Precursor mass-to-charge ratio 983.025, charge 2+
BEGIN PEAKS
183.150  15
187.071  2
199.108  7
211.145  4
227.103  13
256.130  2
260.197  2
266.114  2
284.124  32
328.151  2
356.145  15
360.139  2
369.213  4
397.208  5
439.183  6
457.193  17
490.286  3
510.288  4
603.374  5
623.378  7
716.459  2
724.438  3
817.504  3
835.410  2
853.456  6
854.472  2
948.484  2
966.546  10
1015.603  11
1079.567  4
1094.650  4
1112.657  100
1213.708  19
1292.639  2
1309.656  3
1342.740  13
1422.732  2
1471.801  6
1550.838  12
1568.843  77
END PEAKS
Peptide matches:
1. DAPIPEETPPTTIITEIK (prob. 99%)
Modifications: none | Chemical formula: C88H145N19O31 | Monoisotopic mass: 1964.0354 Da | Cleavages seen: 13 of 17 | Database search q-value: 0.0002 | From protein: Claspin-like (LOC113498472, A0A7E5W171) | Taxon: Trichoplusia ni | Residues the ladder does not order: D1-A2, P10-T11, T15-E16, I17-K18
Matched peaks:
| m/z | ion |
|---|---|
| 260.197 | y2 |
| 490.286 | y4 |
| 603.374 | y5 |
| 716.459 | y6 |
| 817.504 | y7 |
| 1015.603 | y9 |
| 1112.657 | y10 |
| 1213.708 | y11 |
| 1342.740 | y12 |
| 1471.801 | y13 |
| 1568.843 | y14 |
| 187.071 | b2 |
| 284.124 | b3 |
| 397.208 | b4 |
| 1094.650 | y10-H2O |
| 1550.838 | y14-H2O |
| 266.114 | b3-H2O |
| 256.130 | a3 |
| 369.213 | a4 |
| 183.150 | internal-PI-CO |
| 199.108 | internal-TP |
| 211.145 | internal-PI |
| 227.103 | internal-PE |
| 328.151 | internal-ETP |
| 356.145 | internal-PEE |
| 360.139 | internal-EET |
| 457.193 | internal-PEET |
| 623.378 | internal-PPTTII |

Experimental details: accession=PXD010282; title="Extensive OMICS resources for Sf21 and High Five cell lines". The study's record names Spodoptera frugiperda and Trichoplusia ni. Sample conditions: strain: High Five; material: cells; extract: tryptic peptides, high pH reversed-phase prefractionated; method: MaxQuant Andromeda peak list, HCD FTMS. Protein digestion was performed with trypsin. Processing: isotope clusters collapsed and converted to charge 1; other peaks left as measured.